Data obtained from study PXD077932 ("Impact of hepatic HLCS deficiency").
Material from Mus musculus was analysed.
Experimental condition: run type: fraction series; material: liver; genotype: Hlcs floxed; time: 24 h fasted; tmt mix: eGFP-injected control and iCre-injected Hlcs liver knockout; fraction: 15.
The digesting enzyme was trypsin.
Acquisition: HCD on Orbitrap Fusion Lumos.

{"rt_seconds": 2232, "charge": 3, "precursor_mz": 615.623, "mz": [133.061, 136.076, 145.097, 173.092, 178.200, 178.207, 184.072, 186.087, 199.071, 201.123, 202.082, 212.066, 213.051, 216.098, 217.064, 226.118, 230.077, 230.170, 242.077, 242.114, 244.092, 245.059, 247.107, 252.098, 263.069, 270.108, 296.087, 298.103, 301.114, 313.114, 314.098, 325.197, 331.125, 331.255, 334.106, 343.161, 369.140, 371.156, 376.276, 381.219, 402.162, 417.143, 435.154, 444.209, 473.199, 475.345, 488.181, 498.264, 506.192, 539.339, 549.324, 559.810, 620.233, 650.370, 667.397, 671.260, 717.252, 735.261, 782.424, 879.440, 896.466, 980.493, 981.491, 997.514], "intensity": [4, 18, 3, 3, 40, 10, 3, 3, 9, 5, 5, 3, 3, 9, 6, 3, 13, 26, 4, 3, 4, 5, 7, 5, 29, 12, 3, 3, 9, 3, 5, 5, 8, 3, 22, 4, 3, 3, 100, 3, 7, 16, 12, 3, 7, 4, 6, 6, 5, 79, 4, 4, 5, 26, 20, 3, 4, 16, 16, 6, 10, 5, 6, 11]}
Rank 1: M[Oxidation]DATANDITNDQYK[TMT6plex]
Estimated probability: 99%
Formula: C73[13C]4H122N19[15N]O30S
Matched intensity: 79%
Backbone bonds with an ion: 12 of 13
Protein: Protein disulfide-isomerase A4 (Pdia4, P08003)
Residues: 576-589
Precursor neutral mass: 1843.847 Da
Annotation: y1 376.276; y2 539.339; y3 667.397; y4 782.424; y5 896.466; y6 997.514; b2 263.069; b3 334.106; b4 435.154; b5 506.192; b6 620.233; b7 735.261; y3-NH3 650.370; y5-NH3 879.440; y6-NH3 980.493; b2-CH4SO 199.071; b2-H2O 245.059; b3-CH4SO 270.108; b4-CH4SO 371.156; b4-H2O 417.143; b5-H2O 488.181; b7-CH4SO 671.260; b7-H2O 717.252; int AT-CO 145.097; int AT 173.092; int AN 186.087; int ND-CO 202.082; int TN 216.098; int ND 230.077; int DQ 244.092; int AND 301.114; int TND-H2O 313.114; int TND 331.125; int NDI 343.161; int TAND 402.162; int NDIT 444.209; Y immonium 136.076; whole tag 230.170; y6-NH3 M+1 981.491